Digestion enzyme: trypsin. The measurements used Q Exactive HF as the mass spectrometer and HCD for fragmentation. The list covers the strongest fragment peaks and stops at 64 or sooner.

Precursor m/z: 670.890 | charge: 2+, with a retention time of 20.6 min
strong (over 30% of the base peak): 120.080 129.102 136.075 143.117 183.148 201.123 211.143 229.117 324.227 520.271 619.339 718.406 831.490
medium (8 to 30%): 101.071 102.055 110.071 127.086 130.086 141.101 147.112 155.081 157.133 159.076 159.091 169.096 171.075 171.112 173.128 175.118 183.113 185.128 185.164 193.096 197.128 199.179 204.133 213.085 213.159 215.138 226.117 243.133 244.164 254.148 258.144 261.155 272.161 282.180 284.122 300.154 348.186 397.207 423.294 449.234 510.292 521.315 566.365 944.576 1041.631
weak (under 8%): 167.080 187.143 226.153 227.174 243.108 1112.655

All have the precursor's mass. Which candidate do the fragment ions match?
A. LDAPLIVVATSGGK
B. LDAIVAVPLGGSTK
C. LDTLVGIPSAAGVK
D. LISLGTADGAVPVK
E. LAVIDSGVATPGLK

A, namely LDAPLIVVATSGGK. Matching b and y ions: 17 for A, 7 for B, 3 for C, 2 for D and 2 for E.

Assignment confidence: 99%
Peaks accounted for: 147.112 is y1 | 204.133 is y2 | 261.155 is y3 | 348.186 is y4 | 449.234 is y5 | 520.271 is y6 | 619.339 is y7 | 718.406 is y8 | 831.490 is y9 | 944.576 is y10 | 1041.631 is y11 | 521.315 is y11++ | 1112.655 is y12 | 229.117 is b2 | 300.154 is b3 | 397.207 is b4 | 510.292 is b5 | 129.102 is y1-H2O | 130.086 is y1-NH3 | 201.123 is a2 | 272.161 is a3 | 141.101 is internal AP-CO | 143.117 is internal VA-CO | 169.096 is internal AP | 171.112 is internal VA | 183.148 is internal PL-CO | 185.164 is internal IV-CO | 199.179 is internal LI-CO | 211.143 is internal PL | 213.159 is internal IV | 227.174 is internal LI | 282.180 is internal APL | 284.122 is internal DAP | 324.227 is internal PLI | 423.294 is internal PLIV